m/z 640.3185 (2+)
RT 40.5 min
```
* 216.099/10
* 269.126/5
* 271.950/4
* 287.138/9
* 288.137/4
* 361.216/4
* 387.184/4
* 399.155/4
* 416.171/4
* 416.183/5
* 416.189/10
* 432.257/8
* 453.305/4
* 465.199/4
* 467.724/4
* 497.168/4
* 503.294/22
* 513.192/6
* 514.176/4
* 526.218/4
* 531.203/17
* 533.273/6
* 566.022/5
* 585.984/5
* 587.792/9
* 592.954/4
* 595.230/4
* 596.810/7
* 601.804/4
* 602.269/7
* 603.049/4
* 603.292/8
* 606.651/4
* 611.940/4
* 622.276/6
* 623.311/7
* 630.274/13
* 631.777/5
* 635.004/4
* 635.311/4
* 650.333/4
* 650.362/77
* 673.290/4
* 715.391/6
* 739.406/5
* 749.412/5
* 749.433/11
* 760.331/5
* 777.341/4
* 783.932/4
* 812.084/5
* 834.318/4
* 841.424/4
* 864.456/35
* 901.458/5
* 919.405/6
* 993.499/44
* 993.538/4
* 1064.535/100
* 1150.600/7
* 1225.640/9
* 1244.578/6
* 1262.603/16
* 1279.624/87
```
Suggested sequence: SQAEDVFAAVSR (prob. 0.99)
Explained intensity: 69% | Backbone bonds with an ion: 9 of 11 | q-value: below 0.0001 | From protein: Ectonucleoside triphosphate diphosphohydrolase 8 (ENTPD8, A0JND9) | Residues: 137-148 | Species: Bos taurus | Measured neutral mass: 1278.622 Da
Peaks accounted for:
```
* 216.099/10 b2
* 269.126/5 b3-H2O
* 271.950/4 ?
* 287.138/9 b3
* 288.137/4 ?
* 361.216/4 y3
* 387.184/4 ?
* 399.155/4 b4-NH3
* 416.171/4 ?
* 416.183/5 b4
* 416.189/10 ?
* 432.257/8 y4
* 453.305/4 ?
* 465.199/4 ?
* 467.724/4 ?
* 497.168/4 ?
* 503.294/22 y5
* 513.192/6 b5-H2O
* 514.176/4 b5-NH3
* 526.218/4 ?
* 531.203/17 b5
* 533.273/6 ?
* 566.022/5 ?
* 585.984/5 ?
* 587.792/9 y11-H2O²⁺
* 592.954/4 ?
* 595.230/4 ?
* 596.810/7 y11²⁺
* 601.804/4 ?
* 602.269/7 ?
* 603.049/4 ?
* 603.292/8 ?
* 606.651/4 ?
* 611.940/4 ?
* 622.276/6 ?
* 623.311/7 ?
* 630.274/13 b6
* 631.777/5 ?
* 635.004/4 ?
* 635.311/4 ?
* 650.333/4 ?
* 650.362/77 y6
* 673.290/4 ?
* 715.391/6 ?
* 739.406/5 ?
* 749.412/5 ?
* 749.433/11 y7
* 760.331/5 ?
* 777.341/4 b7
* 783.932/4 ?
* 812.084/5 ?
* 834.318/4 ?
* 841.424/4 ?
* 864.456/35 y8
* 901.458/5 ?
* 919.405/6 b9
* 993.499/44 y9
* 993.538/4 ?
* 1064.535/100 y10
* 1150.600/7 ?
* 1225.640/9 ?
* 1244.578/6 ?
* 1262.603/16 ?
* 1279.624/87 prec
```

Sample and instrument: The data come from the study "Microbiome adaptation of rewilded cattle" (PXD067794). Species of origin: Bos taurus. Sample conditions: material: feces; setting: rewilded free-ranging herd, forest and coastal foraging; extract: microbial cell protein, in-gel tryptic digest. The protease here was trypsin. Instrument | timsTOF Pro.